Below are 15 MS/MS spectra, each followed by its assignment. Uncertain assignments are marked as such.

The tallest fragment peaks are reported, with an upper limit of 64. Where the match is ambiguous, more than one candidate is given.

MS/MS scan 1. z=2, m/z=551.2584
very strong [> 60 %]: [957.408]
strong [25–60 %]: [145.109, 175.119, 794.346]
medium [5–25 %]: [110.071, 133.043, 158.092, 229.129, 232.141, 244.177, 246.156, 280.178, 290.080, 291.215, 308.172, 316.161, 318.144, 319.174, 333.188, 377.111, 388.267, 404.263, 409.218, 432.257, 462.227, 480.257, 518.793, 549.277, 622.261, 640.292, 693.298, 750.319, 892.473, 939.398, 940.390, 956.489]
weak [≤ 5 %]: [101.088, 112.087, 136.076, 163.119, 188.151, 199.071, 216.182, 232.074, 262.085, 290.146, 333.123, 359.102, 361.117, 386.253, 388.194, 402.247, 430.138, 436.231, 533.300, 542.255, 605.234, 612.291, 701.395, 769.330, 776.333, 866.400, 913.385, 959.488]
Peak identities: 175.119 is y1 +R; 246.156 is y2 +A; 333.188 is y3 +S; 462.227 is y4 +E; 622.261 is y5 +C(+57.02); 693.298 is y6 +A; 794.346 is y7 +T; 308.172 is b1 +(+144.10)-Y; 409.218 is b2 +T; 480.257 is b3 +A; 640.292 is b4 +C(+57.02); 769.330 is b5 +E; 158.092 is y1-NH3; 229.129 is y2-NH3; 316.161 is y3-NH3; 605.234 is y5-NH3; 776.333 is y7-H2O; 280.178 is a1; 612.291 is a4; 542.255 is precursor-H2O^2; 333.123 is int TAC(+57.02); 359.102 is int C(+57.02)ES-H2O; 361.117 is int AC(+57.02)E; 377.111 is int C(+57.02)ES; 112.087 is imm R-NH3; 133.043 is imm C(cam); 136.076 is imm Y; 145.109 is whole tag
Suggested sequence: (+144.10)-YTAC(+57.02)ESAR [0.99]
Elemental formula: C42[13C]3H72N13[15N]O16S; Calculated mass: 1100.5042 Da; Backbone bonds with an ion: 7 of 7

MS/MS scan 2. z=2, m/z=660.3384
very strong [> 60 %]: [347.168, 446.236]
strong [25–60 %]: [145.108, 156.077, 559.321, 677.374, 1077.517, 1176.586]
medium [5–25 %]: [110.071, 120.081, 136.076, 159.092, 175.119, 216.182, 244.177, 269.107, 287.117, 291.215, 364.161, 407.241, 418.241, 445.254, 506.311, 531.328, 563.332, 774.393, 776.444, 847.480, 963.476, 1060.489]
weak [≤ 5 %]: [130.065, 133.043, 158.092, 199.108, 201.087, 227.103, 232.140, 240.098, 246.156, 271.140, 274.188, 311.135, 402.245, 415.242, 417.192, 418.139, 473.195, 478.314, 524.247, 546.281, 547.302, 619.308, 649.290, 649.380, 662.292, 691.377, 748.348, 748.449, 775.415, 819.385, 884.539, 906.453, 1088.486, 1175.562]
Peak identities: 175.119 is y1 +R; 402.245 is y3 +LN; 158.092 is y1-NH3; 145.108 is whole tag
Suggested sequence: (+144.10)-MLADLDDLNR [0.45]

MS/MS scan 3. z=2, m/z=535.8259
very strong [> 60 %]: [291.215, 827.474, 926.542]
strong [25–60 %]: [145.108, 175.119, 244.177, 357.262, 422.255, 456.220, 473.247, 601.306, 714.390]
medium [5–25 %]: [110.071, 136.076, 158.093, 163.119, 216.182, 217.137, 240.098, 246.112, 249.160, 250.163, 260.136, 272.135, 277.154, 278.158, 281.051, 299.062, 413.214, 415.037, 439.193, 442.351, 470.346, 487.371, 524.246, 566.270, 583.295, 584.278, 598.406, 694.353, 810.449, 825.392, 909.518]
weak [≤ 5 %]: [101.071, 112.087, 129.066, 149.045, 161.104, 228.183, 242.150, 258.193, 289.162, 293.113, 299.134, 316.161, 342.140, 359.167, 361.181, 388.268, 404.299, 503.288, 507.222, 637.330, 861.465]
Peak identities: 175.119 is y1 +R; 289.162 is y2 +N; 473.247 is y4 +PS; 601.306 is y5 +Q; 714.390 is y6 +I; 827.474 is y7 +L; 244.177 is b1 +(+144.10)-V; 357.262 is b2 +L; 470.346 is b3 +I; 598.406 is b4 +Q; 158.093 is y1-NH3; 272.135 is y2-NH3; 359.167 is y3-NH3; 456.220 is y4-NH3; 583.295 is y5-H2O; 584.278 is y5-NH3; 810.449 is y7-NH3; 216.182 is a1; 442.351 is a3; 242.150 is int IQ; 299.134 is int PSN; 101.071 is imm Q; 112.087 is imm R-NH3; 145.108 is whole tag
Suggested sequence: (+144.10)-VLIQPSNR [0.99]
Elemental formula: C44[13C]3H83N14[15N]O13; Calculated mass: 1069.6366 Da; Backbone bonds with an ion: 6 of 7

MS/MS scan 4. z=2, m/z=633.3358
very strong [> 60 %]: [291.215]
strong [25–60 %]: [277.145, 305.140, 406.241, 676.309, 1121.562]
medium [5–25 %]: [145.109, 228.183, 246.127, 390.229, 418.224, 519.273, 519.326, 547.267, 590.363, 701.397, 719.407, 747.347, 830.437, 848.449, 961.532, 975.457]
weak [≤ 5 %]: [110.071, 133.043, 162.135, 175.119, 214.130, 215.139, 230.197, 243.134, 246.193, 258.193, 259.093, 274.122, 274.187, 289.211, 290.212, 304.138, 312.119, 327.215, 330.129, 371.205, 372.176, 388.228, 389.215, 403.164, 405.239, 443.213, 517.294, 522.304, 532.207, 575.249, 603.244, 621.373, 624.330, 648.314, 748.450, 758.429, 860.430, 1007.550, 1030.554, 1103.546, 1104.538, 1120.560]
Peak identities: 291.215 is y1 +K(+144.10); 406.241 is y2 +D; 519.326 is y3 +I; 590.363 is y4 +A; 719.407 is y5 +E; 848.449 is y6 +E; 961.532 is y7 +I; 305.140 is b1 +(+144.10)-C(+57.02); 418.224 is b2 +I; 547.267 is b3 +E; 676.309 is b4 +E; 747.347 is b5 +A; 860.430 is b6 +I; 975.457 is b7 +D; 274.187 is y1-NH3; 388.228 is y2-H2O; 389.215 is y2-NH3; 701.397 is y5-H2O; 830.437 is y6-H2O; 277.145 is a1; 390.229 is a2; 519.273 is a3; 648.314 is a4; 624.330 is precursor-H2O^2; 215.139 is int IE-CO; 243.134 is int IE; 259.093 is int EE; 312.119 is int EEA-H2O; 330.129 is int EEA; 372.176 is int IEE; 443.213 is int IEEA; 133.043 is imm C(cam); 145.109 is whole tag
Suggested sequence: (+144.10)-C(+57.02)IEEAIDK(+144.10) [0.99]
Elemental formula: C48[13C]6H92N12[15N]2O18S; Calculated mass: 1264.6577 Da; Backbone bonds with an ion: 7 of 7

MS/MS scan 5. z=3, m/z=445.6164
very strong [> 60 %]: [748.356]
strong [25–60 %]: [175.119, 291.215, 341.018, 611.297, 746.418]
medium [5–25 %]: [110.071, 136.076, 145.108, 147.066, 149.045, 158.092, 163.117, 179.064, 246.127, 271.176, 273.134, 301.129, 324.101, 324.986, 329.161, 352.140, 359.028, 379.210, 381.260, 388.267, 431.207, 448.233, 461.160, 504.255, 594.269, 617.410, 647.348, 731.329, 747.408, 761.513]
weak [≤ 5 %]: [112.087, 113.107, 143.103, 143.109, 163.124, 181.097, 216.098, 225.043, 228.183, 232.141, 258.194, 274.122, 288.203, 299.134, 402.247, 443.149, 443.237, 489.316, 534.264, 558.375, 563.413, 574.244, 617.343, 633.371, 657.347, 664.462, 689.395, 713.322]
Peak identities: 291.215 is y1 +K(+144.10); 563.413 is y2 +K(+144.10); 664.462 is y3 +T; 761.513 is y4 +P; 381.260 is y4^2; 443.237 is b3-H2O; 145.108 is whole tag
Suggested sequence: (+144.10)-NTTIPTK(+144.10)K(+144.10) [0.90]
Elemental formula: C51[13C]9H107N14[15N]3O16; Calculated mass: 1333.8295 Da; Backbone bonds with an ion: 4 of 7

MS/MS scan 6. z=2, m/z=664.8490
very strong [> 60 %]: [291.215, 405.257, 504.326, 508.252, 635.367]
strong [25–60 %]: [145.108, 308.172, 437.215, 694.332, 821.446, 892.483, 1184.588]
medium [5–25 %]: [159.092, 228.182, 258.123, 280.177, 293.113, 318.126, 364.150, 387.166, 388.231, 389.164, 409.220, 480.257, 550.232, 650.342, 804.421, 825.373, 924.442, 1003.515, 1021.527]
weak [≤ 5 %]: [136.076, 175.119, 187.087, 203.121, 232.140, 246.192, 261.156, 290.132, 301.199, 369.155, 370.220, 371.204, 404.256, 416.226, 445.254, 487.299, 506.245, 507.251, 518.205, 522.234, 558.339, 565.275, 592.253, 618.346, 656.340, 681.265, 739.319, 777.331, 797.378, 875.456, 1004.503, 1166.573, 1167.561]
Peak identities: 291.215 is y1 +K(+144.10); 405.257 is y2 +N; 504.326 is y3 +V; 635.367 is y4 +M; 821.446 is y5 +W; 892.483 is y6 +A; 1021.527 is y7 +E; 308.172 is b1 +(+144.10)-Y; 437.215 is b2 +E; 508.252 is b3 +A; 694.332 is b4 +W; 825.373 is b5 +M; 924.442 is b6 +V; 388.231 is y2-NH3; 487.299 is y3-NH3; 618.346 is y4-NH3; 804.421 is y5-NH3; 875.456 is y6-NH3; 1003.515 is y7-H2O; 1004.503 is y7-NH3; 280.177 is a1; 409.220 is a2; 480.257 is a3; 797.378 is a5; 656.340 is precursor-NH3^2; 258.123 is int AW; 290.132 is int WM-CO; 318.126 is int WM; 369.155 is int EAW-H2O; 387.166 is int EAW; 389.164 is int AWM; 518.205 is int EAWM; 136.076 is imm Y; 159.092 is imm W; 145.108 is whole tag
Suggested sequence: (+144.10)-YEAWMVNK(+144.10) [0.99]
Elemental formula: C56[13C]6H93N13[15N]2O15S; Calculated mass: 1327.6838 Da; Backbone bonds with an ion: 7 of 7

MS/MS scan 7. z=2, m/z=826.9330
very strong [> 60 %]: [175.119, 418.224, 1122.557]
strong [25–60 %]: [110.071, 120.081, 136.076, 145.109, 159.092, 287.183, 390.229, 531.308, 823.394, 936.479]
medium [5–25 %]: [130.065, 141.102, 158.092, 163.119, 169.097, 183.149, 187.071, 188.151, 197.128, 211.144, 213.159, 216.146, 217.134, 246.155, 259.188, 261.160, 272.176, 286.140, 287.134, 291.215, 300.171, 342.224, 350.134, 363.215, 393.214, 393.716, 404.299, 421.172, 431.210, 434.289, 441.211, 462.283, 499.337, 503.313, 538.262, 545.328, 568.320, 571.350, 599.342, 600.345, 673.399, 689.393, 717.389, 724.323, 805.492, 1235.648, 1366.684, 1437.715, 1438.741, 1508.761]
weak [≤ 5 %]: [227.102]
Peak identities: 175.119 is y1 +R; 538.262 is y4 +YAE; 724.323 is y6 +GE; 823.394 is y7 +V; 936.479 is y8 +I; 1122.557 is y9 +W; 1235.648 is y10 +I; 1366.684 is y11 +M; 1437.715 is y12 +A; 216.146 is b1 +(+144.10)-A; 287.183 is b2 +A; 418.224 is b3 +M; 531.308 is b4 +I; 717.389 is b5 +W; 158.092 is y1-NH3; 287.134 is y2-NH3; 188.151 is a1; 259.188 is a2; 390.229 is a3; 503.313 is a4; 689.393 is a5; 187.071 is int GE; 213.159 is int IV; 272.176 is int IW-CO; 286.140 is int VGE; 300.171 is int IW; 350.134 is int GEY; 421.172 is int GEYA; 431.210 is int MIW; 136.076 is imm Y; 159.092 is imm W; 145.109 is whole tag
Suggested sequence: (+144.10)-AAMIWIVGEYAER [0.99]
Elemental formula: C73[13C]3H117N18[15N]O20S; Calculated mass: 1651.8514 Da; Backbone bonds with an ion: 9 of 12

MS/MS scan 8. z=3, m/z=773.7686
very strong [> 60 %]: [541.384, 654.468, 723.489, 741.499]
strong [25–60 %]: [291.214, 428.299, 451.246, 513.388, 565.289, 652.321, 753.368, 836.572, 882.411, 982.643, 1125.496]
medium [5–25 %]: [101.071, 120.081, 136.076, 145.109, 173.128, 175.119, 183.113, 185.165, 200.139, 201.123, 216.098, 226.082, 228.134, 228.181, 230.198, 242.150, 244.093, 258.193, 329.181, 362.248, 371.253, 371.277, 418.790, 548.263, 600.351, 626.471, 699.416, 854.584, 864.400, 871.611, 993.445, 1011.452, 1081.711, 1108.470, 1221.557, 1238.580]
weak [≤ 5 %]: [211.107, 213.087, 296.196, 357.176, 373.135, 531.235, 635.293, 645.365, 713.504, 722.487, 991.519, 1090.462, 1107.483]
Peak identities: 291.214 is y1 +K(+144.10); 451.246 is y2 +C(+57.02); 565.289 is y3 +N; 652.321 is y4 +S; 753.368 is y5 +T; 882.411 is y6 +E; 1011.452 is y7 +E; 1125.496 is y8 +N; 1238.580 is y9 +L; 258.193 is b1 +(+144.10)-I; 371.277 is b2 +L; 428.299 is b3 +G; 541.384 is b4 +L; 654.468 is b5 +L; 741.499 is b6 +S; 854.584 is b7 +L; 982.643 is b8 +Q; 1081.711 is b9 +V; 548.263 is y3-NH3; 635.293 is y4-NH3; 864.400 is y6-H2O; 993.445 is y7-H2O; 1107.483 is y8-H2O; 1108.470 is y8-NH3; 1221.557 is y9-NH3; 723.489 is b6-H2O; 836.572 is b7-H2O; 230.198 is a1; 513.388 is a4; 626.471 is a5; 713.504 is a6; 173.128 is int LS-CO; 183.113 is int LS-H2O; 200.139 is int QV-CO; 201.123 is int LS; 216.098 is int NE-CO; 226.082 is int NE-H2O; 228.134 is int QV; 242.150 is int LQ; 244.093 is int NE; 329.181 is int SLQ; 357.176 is int LNE; 373.135 is int NEE; 101.071 is imm Q; 145.109 is whole tag
Suggested sequence: (+144.10)-ILGLLSLQVLNEETSNC(+57.02)K(+144.10) [0.99]
Elemental formula: C95[13C]6H175N25[15N]2O32S; Calculated mass: 2318.2759 Da; Backbone bonds with an ion: 17 of 17

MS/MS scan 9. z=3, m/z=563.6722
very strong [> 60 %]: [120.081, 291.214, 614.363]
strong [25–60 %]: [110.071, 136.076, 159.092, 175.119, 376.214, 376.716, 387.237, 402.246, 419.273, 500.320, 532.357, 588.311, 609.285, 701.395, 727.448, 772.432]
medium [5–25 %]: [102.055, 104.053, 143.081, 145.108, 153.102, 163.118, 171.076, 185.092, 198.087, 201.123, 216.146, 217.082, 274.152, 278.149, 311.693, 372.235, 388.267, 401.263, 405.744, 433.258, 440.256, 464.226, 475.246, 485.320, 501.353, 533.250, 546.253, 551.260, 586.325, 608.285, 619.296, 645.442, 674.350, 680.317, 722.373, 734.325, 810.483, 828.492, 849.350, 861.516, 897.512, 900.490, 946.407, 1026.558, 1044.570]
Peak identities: 291.214 is y1 +K(+144.10); 419.273 is y2 +Q; 532.357 is y3 +L; 645.442 is y4 +L; 861.516 is y6 +SE; 274.152 is b1 +(+144.10)-E; 387.237 is b2 +I; 500.320 is b3 +L; 614.363 is b4 +N; 727.448 is b5 +L; 828.492 is b6 +T; 1044.570 is b8 +SE; 401.263 is y2-H2O; 402.246 is y2-NH3; 810.483 is b6-H2O; 897.512 is b7-H2O; 1026.558 is b8-H2O; 102.055 is imm E; 145.108 is whole tag
Suggested sequence: (+144.10)-EILNLTSELLQK(+144.10) [0.99]
Elemental formula: C70[13C]6H133N17[15N]2O23; Calculated mass: 1687.9964 Da; Backbone bonds with an ion: 10 of 11

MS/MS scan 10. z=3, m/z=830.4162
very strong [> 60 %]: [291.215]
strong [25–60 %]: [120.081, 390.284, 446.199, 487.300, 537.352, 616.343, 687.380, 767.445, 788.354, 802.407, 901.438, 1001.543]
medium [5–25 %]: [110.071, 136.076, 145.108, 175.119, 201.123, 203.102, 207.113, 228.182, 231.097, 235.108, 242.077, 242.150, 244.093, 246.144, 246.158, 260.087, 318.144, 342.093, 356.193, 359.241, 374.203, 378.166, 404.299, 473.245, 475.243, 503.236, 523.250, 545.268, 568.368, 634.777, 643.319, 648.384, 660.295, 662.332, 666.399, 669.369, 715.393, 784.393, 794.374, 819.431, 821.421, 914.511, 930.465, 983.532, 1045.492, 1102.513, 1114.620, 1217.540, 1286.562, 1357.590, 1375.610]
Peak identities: 291.215 is y1 +K(+144.10); 390.284 is y2 +V; 537.352 is y3 +F; 666.399 is y4 +E; 767.445 is y5 +T; 914.511 is y6 +F; 1001.543 is y7 +S; 1114.620 is y8 +I; 246.158 is b1 +(+144.10)-T; 359.241 is b2 +I; 487.300 is b3 +Q; 616.343 is b4 +E; 687.380 is b5 +A; 802.407 is b6 +D; 930.465 is b7 +Q; 1045.492 is b8 +D; 1102.513 is b9 +G; 1217.540 is b10 +D; 1375.610 is b12 +SA; 648.384 is y4-H2O; 983.532 is y7-H2O; 669.369 is b5-H2O; 784.393 is b6-H2O; 1286.562 is b11-H2O; 1357.590 is b12-H2O; 201.123 is int IS; 203.102 is int TE-CO; 207.113 is int SF-CO; 231.097 is int TE; 235.108 is int SF; 242.077 is int GDS-H2O; 242.150 is int IQ; 244.093 is int DQ; 260.087 is int GDS; 378.166 is int FTE; 120.081 is imm F; 145.108 is whole tag
Suggested sequence: (+144.10)-TIQEADQDGDSAISFTEFVK(+144.10) [0.99]
Elemental formula: C103[13C]6H169N25[15N]2O39; Calculated mass: 2488.2213 Da; Backbone bonds with an ion: 18 of 19

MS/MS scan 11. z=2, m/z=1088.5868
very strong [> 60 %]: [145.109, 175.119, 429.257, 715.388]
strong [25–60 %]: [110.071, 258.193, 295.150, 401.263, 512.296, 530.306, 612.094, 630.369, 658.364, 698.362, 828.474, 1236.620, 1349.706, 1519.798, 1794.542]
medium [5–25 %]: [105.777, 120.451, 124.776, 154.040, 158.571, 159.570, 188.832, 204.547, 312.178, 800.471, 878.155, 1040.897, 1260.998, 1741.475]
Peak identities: 175.119 is y1 +R; 312.178 is y2 +H; 258.193 is b1 +(+144.10)-L; 429.257 is b3 +GN; 530.306 is b4 +T; 658.364 is b5 +Q; 715.388 is b6 +G; 828.474 is b7 +I; 295.150 is y2-NH3; 512.296 is b4-H2O; 698.362 is b6-NH3; 401.263 is a3; 630.369 is a5; 800.471 is a7; 110.071 is imm H; 145.109 is whole tag
Suggested sequence: (+144.10)-LGNTQGIISAFSTIMSVHR [0.90]
Elemental formula: C92[13C]3H158N27[15N]O28S; Calculated mass: 2175.1592 Da; Backbone bonds with an ion: 8 of 18

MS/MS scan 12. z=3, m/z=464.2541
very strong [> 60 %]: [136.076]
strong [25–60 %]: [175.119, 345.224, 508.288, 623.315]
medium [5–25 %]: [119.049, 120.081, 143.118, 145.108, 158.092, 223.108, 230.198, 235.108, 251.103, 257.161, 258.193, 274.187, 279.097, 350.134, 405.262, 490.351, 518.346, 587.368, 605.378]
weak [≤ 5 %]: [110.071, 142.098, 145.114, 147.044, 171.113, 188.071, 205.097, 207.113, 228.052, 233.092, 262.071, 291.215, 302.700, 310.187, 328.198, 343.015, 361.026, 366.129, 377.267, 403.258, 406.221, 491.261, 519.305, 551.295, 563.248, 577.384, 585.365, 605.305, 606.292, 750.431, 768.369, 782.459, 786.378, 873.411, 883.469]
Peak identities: 175.119 is y1 +R; 274.187 is y2 +V; 345.224 is y3 +A; 508.288 is y4 +Y; 623.315 is y5 +D; 786.378 is y6 +Y; 873.411 is y7 +S; 258.193 is b1 +(+144.10)-L; 405.262 is b2 +F; 518.346 is b3 +L; 605.378 is b4 +S; 883.469 is b6 +YD; 158.092 is y1-NH3; 257.161 is y2-NH3; 328.198 is y3-NH3; 491.261 is y4-NH3; 605.305 is y5-H2O; 606.292 is y5-NH3; 768.369 is y6-H2O; 587.368 is b4-H2O; 750.431 is b5-H2O; 230.198 is a1; 377.267 is a2; 490.351 is a3; 577.384 is a4; 143.118 is int AV-CO; 171.113 is int AV; 207.113 is int YA-CO; 223.108 is int SY-CO; 233.092 is int SY-H2O; 235.108 is int YA; 251.103 is int SY; 279.097 is int YD; 350.134 is int DYA; 366.129 is int SYD; 120.081 is imm F; 136.076 is imm Y; 145.108 is whole tag
Suggested sequence: (+144.10)-LFLSYDYAVR [0.99]
Elemental formula: C64[13C]3H99N14[15N]O17; Calculated mass: 1389.7414 Da; Backbone bonds with an ion: 9 of 9

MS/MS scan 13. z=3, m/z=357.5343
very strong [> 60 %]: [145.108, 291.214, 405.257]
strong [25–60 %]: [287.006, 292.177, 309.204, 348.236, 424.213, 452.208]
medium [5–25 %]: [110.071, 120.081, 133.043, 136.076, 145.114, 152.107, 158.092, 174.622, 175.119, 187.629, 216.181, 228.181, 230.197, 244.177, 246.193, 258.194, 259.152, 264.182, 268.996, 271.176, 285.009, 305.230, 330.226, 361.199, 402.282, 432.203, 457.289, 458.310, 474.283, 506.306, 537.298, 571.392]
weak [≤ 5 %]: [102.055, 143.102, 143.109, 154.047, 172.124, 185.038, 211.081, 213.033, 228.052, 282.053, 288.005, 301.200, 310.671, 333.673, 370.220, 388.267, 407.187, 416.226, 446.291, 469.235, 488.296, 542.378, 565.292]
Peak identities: 291.214 is y1 +K(+144.10); 348.236 is y2 +G; 174.622 is y2^2; 405.257 is y3 +G; 506.306 is y4 +T; 292.177 is b1 +(+144.10)-F; 452.208 is b2 +C(+57.02); 565.292 is b3 +L; 330.226 is y2-H2O; 488.296 is y4-H2O; 264.182 is a1; 424.213 is a2; 537.298 is a3; 120.081 is imm F; 133.043 is imm C(cam); 145.108 is whole tag
Suggested sequence: (+144.10)-FC(+57.02)LTGGK(+144.10) [0.98]
Elemental formula: C42[13C]6H79N11[15N]2O12S; Calculated mass: 1069.5834 Da; Backbone bonds with an ion: 6 of 6

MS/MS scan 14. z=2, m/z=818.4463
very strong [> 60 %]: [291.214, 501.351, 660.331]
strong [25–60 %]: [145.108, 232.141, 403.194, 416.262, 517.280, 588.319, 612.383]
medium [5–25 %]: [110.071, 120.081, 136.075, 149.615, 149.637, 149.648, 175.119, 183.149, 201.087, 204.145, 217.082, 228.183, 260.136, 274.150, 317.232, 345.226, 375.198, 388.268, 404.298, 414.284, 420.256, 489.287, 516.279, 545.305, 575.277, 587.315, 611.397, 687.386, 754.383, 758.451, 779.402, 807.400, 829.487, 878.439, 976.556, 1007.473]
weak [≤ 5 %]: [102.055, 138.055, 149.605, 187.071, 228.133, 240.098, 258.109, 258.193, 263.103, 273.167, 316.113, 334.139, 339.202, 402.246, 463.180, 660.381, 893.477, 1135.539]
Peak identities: 291.214 is y1 +K(+144.10); 404.298 is y2 +I; 501.351 is y3 +P; 758.451 is y5 +EQ; 829.487 is y6 +A; 976.556 is y7 +F; 232.141 is b1 +(+144.10)-S; 345.226 is b2 +L; 416.262 is b3 +A; 545.305 is b4 +E; 660.331 is b5 +D; 807.400 is b6 +F; 878.439 is b7 +A; 1007.473 is b8 +E; 1135.539 is b9 +Q; 611.397 is y4-H2O; 612.383 is y4-NH3; 204.145 is a1; 317.232 is a2; 388.268 is a3; 779.402 is a6; 201.087 is int AE; 240.098 is int EQ-H2O; 258.109 is int EQ; 263.103 is int DF; 316.113 is int AED; 334.139 is int DFA; 339.202 is int QPI; 463.180 is int AEDF; 102.055 is imm E; 120.081 is imm F; 145.108 is whole tag
Suggested sequence: (+144.10)-SLAEDFAEQPIK(+144.10) [0.99]
Elemental formula: C68[13C]6H118N16[15N]2O23; Calculated mass: 1634.8759 Da; Backbone bonds with an ion: 11 of 11

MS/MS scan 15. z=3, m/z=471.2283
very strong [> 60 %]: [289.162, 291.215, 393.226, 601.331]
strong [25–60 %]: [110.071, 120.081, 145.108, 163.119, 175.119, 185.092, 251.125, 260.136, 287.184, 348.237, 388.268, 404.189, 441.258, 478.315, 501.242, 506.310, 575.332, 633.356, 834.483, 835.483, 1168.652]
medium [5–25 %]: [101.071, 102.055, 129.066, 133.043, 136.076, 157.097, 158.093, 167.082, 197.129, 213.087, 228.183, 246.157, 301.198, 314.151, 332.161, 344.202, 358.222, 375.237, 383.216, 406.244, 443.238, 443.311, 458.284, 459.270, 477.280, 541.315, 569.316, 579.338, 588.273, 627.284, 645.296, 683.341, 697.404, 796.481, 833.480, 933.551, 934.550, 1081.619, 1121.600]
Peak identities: 175.119 is y1 +R; 289.162 is y3 +GG; 404.189 is y4 +D; 501.242 is y5 +P; 251.125 is y5^2; 588.273 is y6 +S; 645.296 is y7 +G; 246.157 is b1 +(+144.10)-T; 393.226 is b2 +F; 506.310 is b3 +L; 158.093 is y1-NH3; 627.284 is y7-H2O; 478.315 is a3; 120.081 is imm F; 133.043 is imm C(cam); 145.108 is whole tag
Suggested sequence: (+144.10)-TFLC(+57.02)TGSPDGGR [0.99]
Elemental formula: C56[13C]3H94N17[15N]O20S; Calculated mass: 1410.6683 Da; Backbone bonds with an ion: 9 of 11

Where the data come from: The sample is from Mus musculus. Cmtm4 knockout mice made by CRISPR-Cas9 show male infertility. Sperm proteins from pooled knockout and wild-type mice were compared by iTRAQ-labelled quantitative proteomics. Conditions of this sample: material: sperm; itraq mix: Cmtm4 knockout and wild type. Proteolysis: trypsin. Measured on Q Exactive.